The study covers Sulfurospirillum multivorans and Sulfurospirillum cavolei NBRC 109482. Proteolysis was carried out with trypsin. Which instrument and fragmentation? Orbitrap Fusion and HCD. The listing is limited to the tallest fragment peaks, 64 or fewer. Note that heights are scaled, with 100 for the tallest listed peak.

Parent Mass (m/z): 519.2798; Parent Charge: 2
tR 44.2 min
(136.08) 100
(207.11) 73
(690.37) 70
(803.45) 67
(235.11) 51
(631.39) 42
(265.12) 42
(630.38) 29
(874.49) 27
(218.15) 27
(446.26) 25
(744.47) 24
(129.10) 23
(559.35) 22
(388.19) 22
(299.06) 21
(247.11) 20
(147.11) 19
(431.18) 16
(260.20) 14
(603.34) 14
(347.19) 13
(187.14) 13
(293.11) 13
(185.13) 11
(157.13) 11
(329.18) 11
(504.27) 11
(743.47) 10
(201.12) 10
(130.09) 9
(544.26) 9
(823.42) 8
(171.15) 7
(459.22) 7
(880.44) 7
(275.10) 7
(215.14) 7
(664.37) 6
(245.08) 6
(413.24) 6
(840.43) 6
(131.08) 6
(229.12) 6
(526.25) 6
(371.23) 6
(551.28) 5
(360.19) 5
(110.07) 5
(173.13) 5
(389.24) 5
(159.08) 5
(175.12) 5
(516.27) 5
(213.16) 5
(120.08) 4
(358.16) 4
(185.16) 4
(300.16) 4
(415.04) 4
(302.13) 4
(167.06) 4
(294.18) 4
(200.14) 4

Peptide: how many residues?
A total of 9 residues.

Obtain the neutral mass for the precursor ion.
Taking the proton mass 1.00728 off the m/z and then multiplying by 2 gives 1036.545 Da.

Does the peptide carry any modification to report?
No modification to report.

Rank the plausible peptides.
1. YAISVDEIK - firm, 99%

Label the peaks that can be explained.
m/z 136.08: immonium Y
m/z 207.11: a(2)
m/z 690.37: y(6)
m/z 803.45: y(7)
m/z 235.11: b(2)
m/z 874.49: y(8)
m/z 129.10: y(1)-H2O
m/z 147.11: y(1)
m/z 431.18: int SVDE
m/z 260.20: y(2)
m/z 603.34: y(5)
m/z 185.13: int AI
m/z 157.13: int AI-CO
m/z 504.27: y(4)
m/z 201.12: int IS
m/z 130.09: y(1)-NH3
m/z 245.08: int DE
m/z 371.23: y(3)-H2O
m/z 173.13: int IS-CO
m/z 389.24: y(3)
m/z 358.16: int DEI
m/z 302.13: int SVD

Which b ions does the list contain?
b2.

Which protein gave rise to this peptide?
GGDEF/EAL domain-containing signaling protein (SMUL_1250, A0AA86AKY7, Sulfurospirillum multivorans), residues 238 to 246.

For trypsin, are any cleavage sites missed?
Missed sites: 0.

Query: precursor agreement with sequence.
The mass error is +0.9 ppm, as the calculated m/z is 519.2793.